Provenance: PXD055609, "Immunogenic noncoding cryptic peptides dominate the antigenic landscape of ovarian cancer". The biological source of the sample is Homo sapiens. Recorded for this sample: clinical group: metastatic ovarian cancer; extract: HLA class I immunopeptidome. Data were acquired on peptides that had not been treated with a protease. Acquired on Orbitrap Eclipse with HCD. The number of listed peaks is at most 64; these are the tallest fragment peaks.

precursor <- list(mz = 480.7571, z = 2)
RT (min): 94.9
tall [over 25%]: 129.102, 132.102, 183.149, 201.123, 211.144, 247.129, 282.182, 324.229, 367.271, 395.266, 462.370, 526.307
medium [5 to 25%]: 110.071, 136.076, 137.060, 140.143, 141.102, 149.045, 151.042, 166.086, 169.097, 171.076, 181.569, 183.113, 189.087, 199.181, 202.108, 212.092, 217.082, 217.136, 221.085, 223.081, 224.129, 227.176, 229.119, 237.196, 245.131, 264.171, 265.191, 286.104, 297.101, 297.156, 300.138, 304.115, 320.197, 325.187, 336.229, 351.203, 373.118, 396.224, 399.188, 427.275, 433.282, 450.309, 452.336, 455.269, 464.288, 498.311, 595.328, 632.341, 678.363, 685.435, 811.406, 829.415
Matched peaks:
132.102  y1
395.266  b4
282.182  b3
247.129  y2
324.229  int. PLL
367.271  a4
526.307  b5
141.102  a2
169.097  b2
286.104  int. STD-H2O
455.269  int. PLLM
498.311  a5
229.119  y2-H2O
829.415  b8
304.115  int. STD
264.171  b3-H2O
595.328  b6-H2O
811.406  b8-H2O
Potential peptides:
1. APLLMSTDL (firm)
PTMs: none | Molecular formula: C42H73N9O14S | Monoisotopic mass: 959.4998 Da | Cleavages seen: 6 of 8 | Organism: Homo sapiens | Neutral mass: 959.500 Da | Stretches of unproven order: A1-P2, S6-T7